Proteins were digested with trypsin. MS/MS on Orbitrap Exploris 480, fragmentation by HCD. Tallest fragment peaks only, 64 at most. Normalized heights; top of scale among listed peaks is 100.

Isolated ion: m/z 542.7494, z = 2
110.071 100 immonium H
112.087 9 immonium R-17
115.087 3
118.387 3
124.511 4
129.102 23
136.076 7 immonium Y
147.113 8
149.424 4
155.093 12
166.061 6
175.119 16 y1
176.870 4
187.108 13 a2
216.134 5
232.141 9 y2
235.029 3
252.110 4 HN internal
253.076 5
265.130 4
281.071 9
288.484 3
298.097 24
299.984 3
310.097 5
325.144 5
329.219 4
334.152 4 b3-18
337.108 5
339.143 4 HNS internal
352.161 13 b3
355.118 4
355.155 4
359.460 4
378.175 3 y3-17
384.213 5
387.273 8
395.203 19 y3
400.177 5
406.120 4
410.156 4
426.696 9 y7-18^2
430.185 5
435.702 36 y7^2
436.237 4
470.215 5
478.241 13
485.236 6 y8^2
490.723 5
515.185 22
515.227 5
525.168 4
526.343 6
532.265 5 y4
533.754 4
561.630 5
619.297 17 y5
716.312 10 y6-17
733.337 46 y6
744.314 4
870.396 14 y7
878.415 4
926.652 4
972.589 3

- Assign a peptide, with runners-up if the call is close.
  DVHNSHYGR (0.99)